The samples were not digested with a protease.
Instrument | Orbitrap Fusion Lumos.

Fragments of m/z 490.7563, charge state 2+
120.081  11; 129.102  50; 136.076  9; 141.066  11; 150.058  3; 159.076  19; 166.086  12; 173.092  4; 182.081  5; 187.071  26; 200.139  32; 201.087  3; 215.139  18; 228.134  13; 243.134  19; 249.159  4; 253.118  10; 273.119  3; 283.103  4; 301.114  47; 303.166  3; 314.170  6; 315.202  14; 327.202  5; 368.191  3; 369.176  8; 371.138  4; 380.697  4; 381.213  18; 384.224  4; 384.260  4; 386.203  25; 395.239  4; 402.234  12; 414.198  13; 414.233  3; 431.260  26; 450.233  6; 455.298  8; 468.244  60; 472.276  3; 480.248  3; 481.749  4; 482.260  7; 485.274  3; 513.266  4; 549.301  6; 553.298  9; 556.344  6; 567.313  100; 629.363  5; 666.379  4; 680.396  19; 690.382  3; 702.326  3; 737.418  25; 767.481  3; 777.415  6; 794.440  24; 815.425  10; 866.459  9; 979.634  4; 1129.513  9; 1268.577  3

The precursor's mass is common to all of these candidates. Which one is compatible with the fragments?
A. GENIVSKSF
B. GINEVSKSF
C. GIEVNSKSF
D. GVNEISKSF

Best fit: A

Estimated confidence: 99%
Peaks accounted for:
  166.086 y_1
  253.118 y_2
  381.213 y_3
  468.244 y_4
  567.313 y_5
  680.396 y_6
  794.440 y_7
  187.071 b_2
  301.114 b_3
  414.198 b_4
  513.266 b_5
  815.425 b_8
  450.233 y_4-H2O
  549.301 y_5-H2O
  777.415 y_7-NH3
  283.103 b_3-H2O
  159.076 a_2
  273.119 a_3
  386.203 a_4
  485.274 a_5
  481.749 p-H2O 2+
  200.139 internal-NI-CO
  228.134 internal-NI
  303.166 internal-SKS
  315.202 internal-VSK
  327.202 internal-NIV
  402.234 internal-VSKS
  414.233 internal-NIVS
  120.081 F immonium